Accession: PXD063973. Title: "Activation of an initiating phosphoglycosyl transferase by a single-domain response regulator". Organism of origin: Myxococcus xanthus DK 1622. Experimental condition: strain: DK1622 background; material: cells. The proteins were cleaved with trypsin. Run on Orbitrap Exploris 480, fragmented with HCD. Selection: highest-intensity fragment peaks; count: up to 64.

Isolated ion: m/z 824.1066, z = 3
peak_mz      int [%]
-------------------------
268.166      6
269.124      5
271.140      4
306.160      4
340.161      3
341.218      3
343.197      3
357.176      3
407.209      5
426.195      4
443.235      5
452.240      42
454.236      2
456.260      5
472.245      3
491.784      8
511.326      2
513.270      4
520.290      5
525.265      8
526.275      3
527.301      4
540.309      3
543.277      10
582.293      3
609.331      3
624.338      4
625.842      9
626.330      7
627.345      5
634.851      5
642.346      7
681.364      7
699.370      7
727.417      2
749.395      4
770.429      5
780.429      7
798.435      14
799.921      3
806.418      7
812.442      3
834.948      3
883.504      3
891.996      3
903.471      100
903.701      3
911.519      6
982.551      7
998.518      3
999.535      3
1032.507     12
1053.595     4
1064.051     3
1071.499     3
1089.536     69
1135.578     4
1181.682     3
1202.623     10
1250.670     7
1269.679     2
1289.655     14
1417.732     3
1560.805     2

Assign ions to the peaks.
m/z 306.16: y2
m/z 407.21: y3
m/z 520.29: y4
m/z 749.40: y6
m/z 806.42: y7
m/z 903.47: y8
m/z 452.24: y8^2+
m/z 1032.51: y9
m/z 1089.54: y10
m/z 1202.62: y11
m/z 1289.66: y12
m/z 343.20: b4
m/z 472.25: b5
m/z 543.28: b6
m/z 642.35: b7
m/z 699.37: b8
m/z 798.44: b9
m/z 911.52: b10
m/z 982.55: b11
m/z 1053.60: b12
m/z 443.24: y8-H2O^2+
m/z 268.17: b3-H2O
m/z 525.27: b6-H2O
m/z 624.34: b7-H2O
m/z 780.43: b9-H2O
m/z 1250.67: b14-H2O
m/z 271.14: AAQ internal
m/z 341.22: GVIA internal
m/z 357.18: VGEA internal

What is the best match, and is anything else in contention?
VSVGEAVGVIAAQSIGEPGTQLTMR [99%]

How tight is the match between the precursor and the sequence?
theoretical_mz=824.1039; error=+3.3 ppm.

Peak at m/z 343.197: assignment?
Identity of m/z 343.197: b4 - the first 4 residues (VSVG), charge 1+.

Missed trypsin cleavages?
It has none.